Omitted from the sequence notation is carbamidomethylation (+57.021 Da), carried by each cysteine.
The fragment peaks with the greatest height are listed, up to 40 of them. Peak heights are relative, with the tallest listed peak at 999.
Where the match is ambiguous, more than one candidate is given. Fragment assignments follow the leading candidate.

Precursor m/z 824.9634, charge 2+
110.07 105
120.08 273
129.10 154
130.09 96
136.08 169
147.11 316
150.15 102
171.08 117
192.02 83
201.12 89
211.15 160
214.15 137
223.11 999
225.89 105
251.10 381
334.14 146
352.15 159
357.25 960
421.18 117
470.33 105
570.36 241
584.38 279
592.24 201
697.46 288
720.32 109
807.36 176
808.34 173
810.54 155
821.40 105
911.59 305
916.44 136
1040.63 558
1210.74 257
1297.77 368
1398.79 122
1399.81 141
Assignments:
| m/z | ion |
|---|---|
| 147.11 | y1 |
| 357.25 | y3 |
| 470.33 | y4 |
| 584.38 | y5 |
| 697.46 | y6 |
| 810.54 | y7 |
| 911.59 | y8 |
| 1040.63 | y9 |
| 1210.74 | y11 |
| 1297.77 | y12 |
| 251.10 | b2 |
| 352.15 | b3 |
| 129.10 | y1-18 |
| 130.09 | y1-17 |
| 334.14 | b3-18 |
| 421.18 | b4-18 |
| 720.32 | b7-18 |
| 223.11 | a2 |
| 211.15 | int(IP) |
| 136.08 | imm(Y) |
Best hit: SYTSGLETLLNIPIK (99%)
Calculated mass: 1647.9083 Da
Error: +2.4 ppm
Matched intensity: 73%
Cleavages seen: 11 of 14
Protein match: Desmoplakin (DSP, P15924)
Protein positions: 967-981
Organism: Homo sapiens
Measured neutral mass: 1647.912 Da
Stretches of unproven order: S1-Y2, G5-L6, P13-I14

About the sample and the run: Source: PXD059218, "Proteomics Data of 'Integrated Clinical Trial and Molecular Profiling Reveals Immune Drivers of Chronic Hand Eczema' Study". Biological source: Homo sapiens. Experimental condition: material: skin. Peptides were produced with trypsin as the protease. The mass spectrometer used was Orbitrap Exploris 480, with HCD as the fragmentation method.